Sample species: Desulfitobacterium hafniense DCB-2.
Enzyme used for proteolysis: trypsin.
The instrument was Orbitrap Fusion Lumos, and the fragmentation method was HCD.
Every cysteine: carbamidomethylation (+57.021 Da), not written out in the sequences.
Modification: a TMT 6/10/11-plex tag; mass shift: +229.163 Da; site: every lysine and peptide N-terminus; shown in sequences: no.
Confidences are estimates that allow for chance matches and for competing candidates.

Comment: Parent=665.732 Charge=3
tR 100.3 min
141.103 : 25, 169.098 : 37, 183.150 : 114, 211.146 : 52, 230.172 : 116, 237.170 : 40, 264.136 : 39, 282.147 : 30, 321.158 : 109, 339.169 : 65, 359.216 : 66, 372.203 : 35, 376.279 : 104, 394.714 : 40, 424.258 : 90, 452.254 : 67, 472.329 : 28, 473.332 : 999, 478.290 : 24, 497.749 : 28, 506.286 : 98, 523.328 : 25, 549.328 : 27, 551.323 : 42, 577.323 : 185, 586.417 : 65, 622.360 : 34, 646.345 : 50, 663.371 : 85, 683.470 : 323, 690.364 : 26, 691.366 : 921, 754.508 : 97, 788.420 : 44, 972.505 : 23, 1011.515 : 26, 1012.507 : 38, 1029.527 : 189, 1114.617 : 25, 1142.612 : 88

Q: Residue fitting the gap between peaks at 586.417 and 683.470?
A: Observed 97.053, residue mass 97.053, matched to proline (P).

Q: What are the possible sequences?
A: EFANPPSGLVAPLPK (0.99)

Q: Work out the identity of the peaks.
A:
* 376.279 = y1
* 473.332 = y2
* 237.170 = y2++
* 586.417 = y3
* 683.470 = y4
* 754.508 = y5
* 359.216 = b1
* 506.286 = b2
* 577.323 = b3
* 691.366 = b4
* 788.420 = b5
* 972.505 = b7
* 1029.527 = b8
* 1142.612 = b9
* 1011.515 = b8-H2O
* 1012.507 = b8-NH3
* 478.290 = a2
* 549.328 = a3
* 663.371 = a4
* 1114.617 = a9
* 141.103 = int AP-CO
* 169.098 = int AP
* 183.150 = int PL-CO
* 211.146 = int PL
* 264.136 = int PPS-H2O
* 282.147 = int PPS
* 339.169 = int PPSG
* 452.254 = int PPSGL
* 551.323 = int PPSGLV
* 230.172 = whole tag